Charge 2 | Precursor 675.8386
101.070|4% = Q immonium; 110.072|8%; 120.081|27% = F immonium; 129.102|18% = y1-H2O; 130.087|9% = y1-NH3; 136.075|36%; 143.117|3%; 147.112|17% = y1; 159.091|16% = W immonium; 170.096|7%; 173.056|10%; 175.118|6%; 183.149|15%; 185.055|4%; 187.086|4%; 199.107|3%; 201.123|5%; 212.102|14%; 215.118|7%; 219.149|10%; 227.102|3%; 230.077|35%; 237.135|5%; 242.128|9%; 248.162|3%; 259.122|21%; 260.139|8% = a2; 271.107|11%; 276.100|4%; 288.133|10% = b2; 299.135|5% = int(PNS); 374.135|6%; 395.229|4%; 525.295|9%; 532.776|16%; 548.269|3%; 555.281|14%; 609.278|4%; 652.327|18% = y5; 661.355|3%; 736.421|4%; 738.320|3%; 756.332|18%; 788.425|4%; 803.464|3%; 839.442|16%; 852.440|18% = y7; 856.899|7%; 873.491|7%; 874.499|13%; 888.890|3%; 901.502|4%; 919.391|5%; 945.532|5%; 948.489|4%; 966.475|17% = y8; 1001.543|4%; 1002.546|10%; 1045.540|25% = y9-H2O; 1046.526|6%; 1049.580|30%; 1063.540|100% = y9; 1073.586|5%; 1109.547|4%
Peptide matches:
1. WTPNSLTEQFK (prob. 0.99)
Mods: none
Elemental formula: C62H91N15O19
Precursor error: +0.8 ppm
Matched intensity: 40%
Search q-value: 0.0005
Protein match: AT27838p (Dmel\CG14609, Q8T3W3)
Protein positions: 57-67
Neutral mass: 1349.663 Da
Residues the ladder does not order: W1-T2, S5-L6, T7-F10
Likely co-fragmented peptide: HVM(ox)AATEYPEM(ox)LEVFTK (3+), giving b2 237.135, y2 248.162, y3 395.229, y6 736.421, b7 756.332, b8 919.391, y9 1109.547

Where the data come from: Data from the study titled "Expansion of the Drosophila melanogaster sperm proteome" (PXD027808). This one is from Drosophila melanogaster. Recorded for this sample: strain: w1118; material: sperm from seminal vesicles; time: 7 days old; medium: cornmeal medium. Protease used: trypsin. The data come from Q Exactive.